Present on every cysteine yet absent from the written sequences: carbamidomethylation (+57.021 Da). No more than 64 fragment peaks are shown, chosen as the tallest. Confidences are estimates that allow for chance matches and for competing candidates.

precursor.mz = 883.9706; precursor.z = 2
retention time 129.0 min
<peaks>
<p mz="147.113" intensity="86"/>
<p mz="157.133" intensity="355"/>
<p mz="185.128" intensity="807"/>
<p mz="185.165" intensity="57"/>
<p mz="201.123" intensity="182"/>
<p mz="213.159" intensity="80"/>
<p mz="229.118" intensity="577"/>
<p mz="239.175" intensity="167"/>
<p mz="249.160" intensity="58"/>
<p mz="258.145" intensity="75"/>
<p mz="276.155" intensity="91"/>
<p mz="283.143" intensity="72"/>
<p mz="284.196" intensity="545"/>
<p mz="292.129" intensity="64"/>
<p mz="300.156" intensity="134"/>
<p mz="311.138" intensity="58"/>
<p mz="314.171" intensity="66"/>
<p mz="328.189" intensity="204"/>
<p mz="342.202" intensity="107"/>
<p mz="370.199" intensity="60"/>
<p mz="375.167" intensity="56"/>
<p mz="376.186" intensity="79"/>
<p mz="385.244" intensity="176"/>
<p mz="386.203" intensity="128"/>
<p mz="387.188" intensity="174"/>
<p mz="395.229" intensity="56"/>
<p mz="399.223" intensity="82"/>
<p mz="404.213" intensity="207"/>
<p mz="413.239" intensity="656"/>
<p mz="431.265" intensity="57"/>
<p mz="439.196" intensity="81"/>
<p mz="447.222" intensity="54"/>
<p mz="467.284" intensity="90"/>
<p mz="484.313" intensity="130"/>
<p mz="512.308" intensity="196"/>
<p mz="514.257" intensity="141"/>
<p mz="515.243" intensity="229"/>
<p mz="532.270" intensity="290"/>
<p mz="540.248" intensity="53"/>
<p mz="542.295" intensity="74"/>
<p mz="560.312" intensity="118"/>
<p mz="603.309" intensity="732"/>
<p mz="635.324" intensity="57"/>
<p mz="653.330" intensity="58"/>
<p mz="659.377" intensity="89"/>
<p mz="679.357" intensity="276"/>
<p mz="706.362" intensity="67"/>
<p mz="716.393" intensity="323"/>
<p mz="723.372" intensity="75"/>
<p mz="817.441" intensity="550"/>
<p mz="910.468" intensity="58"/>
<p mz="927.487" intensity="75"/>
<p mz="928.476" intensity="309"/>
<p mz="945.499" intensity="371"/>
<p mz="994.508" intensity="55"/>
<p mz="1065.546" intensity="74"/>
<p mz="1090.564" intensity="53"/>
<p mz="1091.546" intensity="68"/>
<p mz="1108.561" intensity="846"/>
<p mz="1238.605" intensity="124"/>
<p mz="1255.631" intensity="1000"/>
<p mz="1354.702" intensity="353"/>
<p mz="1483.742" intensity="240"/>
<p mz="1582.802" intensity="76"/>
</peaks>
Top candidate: ALVEVFYQTLAQQEK [near certain, 99%]
Elemental formula: C81H127N19O25
Explained intensity: 86%
Backbone bonds with an ion: 13 of 14
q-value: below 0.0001
Protein match: LysR family transcriptional regulator (B9G79_13235, A0A1Z3NAF6)
Taxon: Bdellovibrio bacteriovorus
Stretches of unproven order: A1-L2
Peaks accounted for:
* 147.113 = y1
* 276.155 = y2
* 404.213 = y3
* 532.270 = y4
* 603.309 = y5
* 716.393 = y6
* 817.441 = y7
* 945.499 = y8
* 1108.561 = y9
* 1255.631 = y10
* 1354.702 = y11
* 1483.742 = y12
* 1582.802 = y13
* 185.128 = b2
* 284.196 = b3
* 413.239 = b4
* 512.308 = b5
* 659.377 = b6
* 258.145 = y2-18
* 386.203 = y3-18
* 387.188 = y3-17
* 514.257 = y4-18
* 515.243 = y4-17
* 927.487 = y8-18
* 928.476 = y8-17
* 1091.546 = y9-17
* 1238.605 = y10-17
* 395.229 = b4-18
* 157.133 = a2
* 385.244 = a4
* 484.313 = a5
* 185.165 = internal-LV-28
* 201.123 = internal-VE-28
* 213.159 = internal-LV
* 229.118 = internal-VE
* 283.143 = internal-FY-28
* 292.129 = internal-YQ
* 311.138 = internal-FY
* 328.189 = internal-VEV
* 342.202 = internal-LVE
* 376.186 = internal-EVF
* 439.196 = internal-FYQ
* 540.248 = internal-FYQT

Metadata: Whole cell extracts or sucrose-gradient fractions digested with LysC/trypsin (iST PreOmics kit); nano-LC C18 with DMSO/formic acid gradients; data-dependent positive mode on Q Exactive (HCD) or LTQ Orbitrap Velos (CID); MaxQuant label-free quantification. Recorded for this sample: organism: Bdellovibrio bacteriovorus; material: cells; extract: whole cell extract; method: Q Exactive, HCD, 120 min gradient. Enzyme used for proteolysis: trypsin. Note that fragmentation was by HCD.